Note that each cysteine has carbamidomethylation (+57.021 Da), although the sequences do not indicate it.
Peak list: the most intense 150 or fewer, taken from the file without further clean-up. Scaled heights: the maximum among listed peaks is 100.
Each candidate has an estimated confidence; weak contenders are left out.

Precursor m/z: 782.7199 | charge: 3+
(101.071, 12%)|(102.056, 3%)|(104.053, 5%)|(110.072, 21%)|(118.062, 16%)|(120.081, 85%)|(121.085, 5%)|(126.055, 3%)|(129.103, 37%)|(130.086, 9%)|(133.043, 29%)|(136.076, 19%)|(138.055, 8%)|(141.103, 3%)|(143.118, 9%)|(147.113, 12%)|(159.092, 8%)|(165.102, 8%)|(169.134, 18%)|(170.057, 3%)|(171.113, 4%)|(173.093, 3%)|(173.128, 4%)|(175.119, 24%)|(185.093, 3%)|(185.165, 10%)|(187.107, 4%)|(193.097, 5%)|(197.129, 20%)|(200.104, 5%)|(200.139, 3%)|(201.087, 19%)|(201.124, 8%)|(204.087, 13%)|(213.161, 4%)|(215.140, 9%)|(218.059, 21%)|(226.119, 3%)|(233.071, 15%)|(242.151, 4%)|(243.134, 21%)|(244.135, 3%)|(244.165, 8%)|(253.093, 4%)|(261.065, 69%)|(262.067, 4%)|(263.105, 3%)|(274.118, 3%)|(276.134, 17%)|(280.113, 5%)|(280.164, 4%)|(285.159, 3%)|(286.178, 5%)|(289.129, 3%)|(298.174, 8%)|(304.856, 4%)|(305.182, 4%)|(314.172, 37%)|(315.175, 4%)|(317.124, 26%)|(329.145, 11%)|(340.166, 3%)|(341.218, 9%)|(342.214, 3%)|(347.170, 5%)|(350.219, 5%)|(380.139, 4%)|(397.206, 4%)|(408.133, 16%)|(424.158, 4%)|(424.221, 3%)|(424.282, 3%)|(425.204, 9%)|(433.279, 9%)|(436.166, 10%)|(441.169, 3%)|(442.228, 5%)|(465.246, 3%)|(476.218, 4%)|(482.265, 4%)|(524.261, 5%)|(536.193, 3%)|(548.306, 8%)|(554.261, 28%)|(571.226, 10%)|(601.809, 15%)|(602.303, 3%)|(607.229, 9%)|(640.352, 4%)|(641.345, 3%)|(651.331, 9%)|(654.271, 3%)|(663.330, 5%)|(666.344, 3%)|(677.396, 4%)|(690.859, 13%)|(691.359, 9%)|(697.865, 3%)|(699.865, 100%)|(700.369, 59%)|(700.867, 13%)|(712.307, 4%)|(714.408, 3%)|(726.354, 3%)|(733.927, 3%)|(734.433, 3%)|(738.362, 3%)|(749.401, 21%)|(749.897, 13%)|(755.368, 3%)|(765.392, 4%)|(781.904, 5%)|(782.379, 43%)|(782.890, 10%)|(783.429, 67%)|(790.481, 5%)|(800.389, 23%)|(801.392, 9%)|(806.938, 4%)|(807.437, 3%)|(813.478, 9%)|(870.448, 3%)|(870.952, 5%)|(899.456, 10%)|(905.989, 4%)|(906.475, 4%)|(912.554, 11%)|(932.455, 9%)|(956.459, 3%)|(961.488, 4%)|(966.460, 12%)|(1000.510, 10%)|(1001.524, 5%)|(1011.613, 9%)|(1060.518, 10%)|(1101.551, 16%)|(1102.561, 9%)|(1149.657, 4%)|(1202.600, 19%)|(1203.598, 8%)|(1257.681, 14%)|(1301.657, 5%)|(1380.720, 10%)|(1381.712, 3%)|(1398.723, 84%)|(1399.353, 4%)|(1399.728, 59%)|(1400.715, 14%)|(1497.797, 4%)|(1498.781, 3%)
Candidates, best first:
1) [Carbamyl]-GCFQAEIVPVTTTVHDDKGTK (0.99)
Precursor mass error: +2.4 ppm
From protein: 3-ketoacyl-CoA thiolase, peroxisomal (ACAA1, P09110)
Residues: 217-237
Organism: Homo sapiens
Measured neutral mass: 2345.138 Da
Residues whose order the peaks leave open: G1-C2, E6-I7, G19-T20
Annotated peaks: y13++ (699.865), imm. F (120.081), y13 (1398.723), b2 (261.065), y13++ isotope (700.369), y13 isotope (1399.728), internal-AEI (314.172), y1-H2O (129.103), imm. C(cam) (133.043), y7 (800.389), y14++ (749.401), imm. H (110.072), internal-EI (243.134), internal-VP (197.129), internal-AE (201.087), y11 (1202.600), internal-VP-CO (169.134), internal-FQ (276.134), b3 (408.133), y10 (1101.551), y11++ (601.809), a2 (233.071), y14++ isotope (749.897), y13++ 2nd isotope (700.867), y13-H2O++ (690.859), y1 (147.113), imm. Q (101.071), internal-QAE (329.145), y8 (899.456), internal-CFQ (436.166), internal-IV-CO (185.165), y9 (1000.510), y13-H2O (1380.720), b5 (607.229), y7 isotope (801.392), y12++ (651.331), y10 isotope (1102.561), y13-H2O++ isotope (691.359), y1-NH3 (130.086), internal-EI-CO (215.140), y4 (433.279), internal-VT (201.124), internal-PVT (298.174), y5 (548.306), y11 isotope (1203.598), internal-QAEI (442.228), y6 (663.330), y12 (1301.657), internal-QA (200.104), imm. F isotope (121.085), internal-FQA (347.170), y16++ isotope (870.952), b2 isotope (262.067), internal-AEI isotope (315.175), y17++ (905.989), a3 (380.139), y3 (305.182), internal-HD (253.093), internal-VT-CO (173.128), internal-IV (213.161), internal-PVT-H2O (280.164), y14 (1497.797), y18-NH3++ (961.488), internal-AE-CO (173.093), b4 (536.193), imm. E (102.056), y13-H2O isotope (1381.712), y16++ (870.448), internal-EI isotope (244.135)

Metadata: The analysed material came from Homo sapiens. The enzyme used for digestion was trypsin. Note that fragmentation was by HCD.